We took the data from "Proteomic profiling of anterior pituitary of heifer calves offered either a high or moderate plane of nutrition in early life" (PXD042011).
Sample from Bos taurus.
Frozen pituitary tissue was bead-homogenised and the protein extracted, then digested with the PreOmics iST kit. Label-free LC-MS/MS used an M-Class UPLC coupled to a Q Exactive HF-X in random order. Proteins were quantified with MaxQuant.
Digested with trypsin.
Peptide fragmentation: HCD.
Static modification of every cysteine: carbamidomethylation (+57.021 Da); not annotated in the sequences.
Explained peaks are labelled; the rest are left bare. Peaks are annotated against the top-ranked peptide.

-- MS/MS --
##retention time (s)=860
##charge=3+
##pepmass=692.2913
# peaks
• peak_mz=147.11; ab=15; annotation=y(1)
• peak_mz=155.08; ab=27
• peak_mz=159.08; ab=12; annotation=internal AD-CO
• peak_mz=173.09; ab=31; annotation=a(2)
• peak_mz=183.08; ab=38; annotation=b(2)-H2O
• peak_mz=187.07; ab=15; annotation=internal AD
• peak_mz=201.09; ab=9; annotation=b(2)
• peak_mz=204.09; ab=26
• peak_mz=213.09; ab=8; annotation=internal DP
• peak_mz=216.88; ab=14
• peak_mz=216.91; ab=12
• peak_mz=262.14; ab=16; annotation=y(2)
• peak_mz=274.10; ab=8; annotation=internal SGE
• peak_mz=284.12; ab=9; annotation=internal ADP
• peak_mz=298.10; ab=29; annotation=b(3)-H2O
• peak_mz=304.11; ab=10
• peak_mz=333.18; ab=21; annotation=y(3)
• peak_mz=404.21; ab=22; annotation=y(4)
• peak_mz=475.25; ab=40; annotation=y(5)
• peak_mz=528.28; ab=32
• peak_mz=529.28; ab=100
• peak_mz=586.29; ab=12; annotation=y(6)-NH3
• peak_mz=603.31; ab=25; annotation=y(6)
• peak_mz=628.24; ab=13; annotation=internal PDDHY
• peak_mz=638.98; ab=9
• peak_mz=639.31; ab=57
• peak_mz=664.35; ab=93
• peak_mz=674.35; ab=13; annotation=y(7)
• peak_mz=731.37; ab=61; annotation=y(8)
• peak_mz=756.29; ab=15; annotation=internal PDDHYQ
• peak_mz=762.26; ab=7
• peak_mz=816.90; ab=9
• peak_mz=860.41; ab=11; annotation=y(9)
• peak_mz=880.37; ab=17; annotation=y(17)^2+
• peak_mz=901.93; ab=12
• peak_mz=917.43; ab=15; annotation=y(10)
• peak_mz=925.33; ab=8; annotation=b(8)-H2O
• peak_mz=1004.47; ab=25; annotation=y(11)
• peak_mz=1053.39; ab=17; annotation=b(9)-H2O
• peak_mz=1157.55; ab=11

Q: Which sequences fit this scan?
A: EADPDDHYQSGEGAQAAADK
Reliability: 0.99

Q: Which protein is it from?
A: Inositol 1,4,5-trisphosphate-gated calcium channel ITPR1 (ITPR1, Q9TU34), residues 1892 to 1911 (shared; other genes: 3).